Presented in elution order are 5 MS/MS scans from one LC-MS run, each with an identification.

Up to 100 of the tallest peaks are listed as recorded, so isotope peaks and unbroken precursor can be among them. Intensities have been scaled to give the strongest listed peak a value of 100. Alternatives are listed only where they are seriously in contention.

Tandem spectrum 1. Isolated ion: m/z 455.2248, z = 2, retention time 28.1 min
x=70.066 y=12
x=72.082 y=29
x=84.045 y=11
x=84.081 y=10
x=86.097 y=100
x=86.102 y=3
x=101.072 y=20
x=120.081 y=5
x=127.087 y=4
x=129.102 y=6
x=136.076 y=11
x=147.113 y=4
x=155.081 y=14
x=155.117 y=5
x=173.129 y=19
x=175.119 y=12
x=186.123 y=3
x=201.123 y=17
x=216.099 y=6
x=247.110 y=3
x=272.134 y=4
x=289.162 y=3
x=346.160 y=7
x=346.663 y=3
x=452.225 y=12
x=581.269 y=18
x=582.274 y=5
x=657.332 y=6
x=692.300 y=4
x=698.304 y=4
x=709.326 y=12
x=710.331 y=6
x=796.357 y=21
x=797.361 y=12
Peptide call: LSQEYNR, probability 99%
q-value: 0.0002
Measured neutral mass: 908.435 Da
Residues whose order the peaks leave open: none
Labelled peaks:
imm. E-H2O	84.045
imm. L/I	86.097
imm. Q	101.072
imm. Y	136.076
a2	173.129
y1	175.119
b2	201.123
int SQ	216.099
y2-NH3	272.134
y2	289.162
y5-H2O^2	346.160
y5-H2O^2 isotope	346.663
y3	452.225
y4	581.269
y4 isotope	582.274
y5-NH3	692.300
y5	709.326
y5 isotope	710.331
y6	796.357
y6 isotope	797.361

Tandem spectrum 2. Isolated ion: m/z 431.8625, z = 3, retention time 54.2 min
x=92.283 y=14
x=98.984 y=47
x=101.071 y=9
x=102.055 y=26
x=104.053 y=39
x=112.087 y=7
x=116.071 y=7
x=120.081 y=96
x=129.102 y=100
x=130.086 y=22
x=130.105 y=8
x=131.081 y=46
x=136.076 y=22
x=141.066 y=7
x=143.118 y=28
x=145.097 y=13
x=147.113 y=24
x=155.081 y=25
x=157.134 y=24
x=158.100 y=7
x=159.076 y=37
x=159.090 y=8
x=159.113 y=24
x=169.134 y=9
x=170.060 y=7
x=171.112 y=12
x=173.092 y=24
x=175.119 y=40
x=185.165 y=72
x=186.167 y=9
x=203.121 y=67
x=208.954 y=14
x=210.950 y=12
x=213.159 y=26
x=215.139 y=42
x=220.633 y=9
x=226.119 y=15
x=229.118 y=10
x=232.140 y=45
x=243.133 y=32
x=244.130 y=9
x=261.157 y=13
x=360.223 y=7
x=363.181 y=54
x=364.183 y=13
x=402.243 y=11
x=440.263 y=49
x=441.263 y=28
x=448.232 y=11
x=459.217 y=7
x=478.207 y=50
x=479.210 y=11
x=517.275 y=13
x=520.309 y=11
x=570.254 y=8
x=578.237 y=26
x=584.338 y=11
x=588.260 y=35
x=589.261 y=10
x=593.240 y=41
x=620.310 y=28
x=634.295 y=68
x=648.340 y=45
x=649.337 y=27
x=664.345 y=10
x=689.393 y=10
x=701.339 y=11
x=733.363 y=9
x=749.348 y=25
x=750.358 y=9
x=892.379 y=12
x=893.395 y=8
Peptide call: TGDKGELDDMGR, probability 99%
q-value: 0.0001
Measured neutral mass: 1292.566 Da
Residues whose order the peaks leave open: T1-G2, D3-K4
Labelled peaks:
imm. E	102.055
imm. M	104.053
imm. R-NH3	112.087
a2	131.081
b2-H2O	141.066
b2	159.076
y1	175.119
y2	232.140
y3	363.181
y3 isotope	364.183
b5	459.217
y4	478.207
y4 isotope	479.210
b6-H2O	570.254
b6	588.260
b6 isotope	589.261
y5	593.240
b7	701.339
y8	892.379

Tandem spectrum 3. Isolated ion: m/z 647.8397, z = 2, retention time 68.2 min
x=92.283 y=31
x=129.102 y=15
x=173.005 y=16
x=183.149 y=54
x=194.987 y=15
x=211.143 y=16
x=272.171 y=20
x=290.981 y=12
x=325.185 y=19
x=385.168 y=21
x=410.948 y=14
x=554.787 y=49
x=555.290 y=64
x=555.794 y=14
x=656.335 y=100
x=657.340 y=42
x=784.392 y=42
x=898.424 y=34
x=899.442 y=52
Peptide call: VSPLNGAPSAEPR, probability 90%
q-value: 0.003
Measured neutral mass: 1293.665 Da
Residues whose order the peaks leave open: V1-S2, P3-L4, G6-A7, P8-E11, P12-R13
Labelled peaks:
int PL-CO	183.149
int PL	211.143
y2	272.171
int PLN	325.185
int PSAE	385.168
y11^2	554.787
y11^2 isotope	555.290
y11^2 2nd isotope	555.794
y6	656.335
y6 isotope	657.340
y8	784.392
y9	898.424

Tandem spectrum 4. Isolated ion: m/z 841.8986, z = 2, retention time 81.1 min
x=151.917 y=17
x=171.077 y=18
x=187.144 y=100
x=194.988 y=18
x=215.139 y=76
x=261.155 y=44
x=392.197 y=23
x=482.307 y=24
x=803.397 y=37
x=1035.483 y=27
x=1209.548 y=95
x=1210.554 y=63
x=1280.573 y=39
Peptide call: TLSTASSESDAQLMGGK, probability 90%
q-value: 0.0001
Measured neutral mass: 1681.783 Da
Residues whose order the peaks leave open: T1-L2, S3-T4, E8-L13, G15-K17
Labelled peaks:
a2	187.144
b2	215.139
y3	261.155
y4	392.197
y10	1035.483
y12	1209.548
y12 isotope	1210.554
y13	1280.573

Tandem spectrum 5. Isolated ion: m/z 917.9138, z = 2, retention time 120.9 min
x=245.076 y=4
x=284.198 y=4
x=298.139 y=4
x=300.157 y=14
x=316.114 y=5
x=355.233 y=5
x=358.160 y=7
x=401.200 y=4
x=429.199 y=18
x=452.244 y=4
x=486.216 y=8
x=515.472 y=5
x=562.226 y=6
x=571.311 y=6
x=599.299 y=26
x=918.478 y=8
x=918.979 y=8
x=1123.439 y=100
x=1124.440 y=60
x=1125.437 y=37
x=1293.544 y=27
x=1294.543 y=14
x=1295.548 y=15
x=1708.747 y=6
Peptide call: IADELGLPC[Carbamidomethyl]DDEC[Carbamidomethyl]SLK, probability 90%
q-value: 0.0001
Measured neutral mass: 1833.813 Da
Residues whose order the peaks leave open: I1-D3, P8-K16
Labelled peaks:
int DE	245.076
int LGL	284.198
b3	300.157
int ADE	316.114
int DEL	358.160
b4	429.199
y9^2	562.226
a6	571.311
b6	599.299
y9	1123.439
y9 isotope	1124.440
y9 2nd isotope	1125.437
y11	1293.544
y11 isotope	1294.543
y11 2nd isotope	1295.548

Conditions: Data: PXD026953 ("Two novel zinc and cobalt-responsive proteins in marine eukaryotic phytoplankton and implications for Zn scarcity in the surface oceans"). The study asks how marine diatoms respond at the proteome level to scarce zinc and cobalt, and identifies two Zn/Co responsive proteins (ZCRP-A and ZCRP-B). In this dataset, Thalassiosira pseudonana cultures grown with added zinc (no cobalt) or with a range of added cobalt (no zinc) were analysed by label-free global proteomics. The sample: organism: Thalassiosira pseudonana; strain: CCMP1335; material: whole cells; treatment: zinc added (no cobalt); time: log phase; medium: EDTA-buffered trace metal seawater medium. The proteins were cleaved with trypsin. Run on Q Exactive.